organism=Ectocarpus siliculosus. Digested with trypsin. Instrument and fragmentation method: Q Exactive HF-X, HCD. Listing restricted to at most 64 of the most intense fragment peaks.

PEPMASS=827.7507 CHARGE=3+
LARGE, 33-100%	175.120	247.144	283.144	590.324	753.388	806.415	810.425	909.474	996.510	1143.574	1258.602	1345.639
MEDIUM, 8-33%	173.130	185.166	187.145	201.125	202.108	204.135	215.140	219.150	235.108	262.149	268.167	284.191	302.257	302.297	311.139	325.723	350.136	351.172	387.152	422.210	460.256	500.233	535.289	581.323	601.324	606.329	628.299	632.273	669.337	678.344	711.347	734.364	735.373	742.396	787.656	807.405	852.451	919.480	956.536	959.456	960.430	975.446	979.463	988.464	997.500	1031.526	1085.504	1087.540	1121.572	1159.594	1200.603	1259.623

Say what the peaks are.
204.135  y2
219.150  a2
247.144  b2
351.172  y3
422.210  y4
460.256  b4
535.289  y5
606.329  y6
735.373  y7
806.415  y8
919.480  y9
956.536  y10-CH4SO
988.464  b9
1087.540  b10
1121.572  y11
1200.603  b11

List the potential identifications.
- VFVNPSQSEVLC(cam)TTIAEALAM(ox)GK	99%

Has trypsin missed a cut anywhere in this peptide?
There are none.

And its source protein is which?
digalactosyldiacylglycerol synthase (DGD, D8LMN5), residues 412 to 434.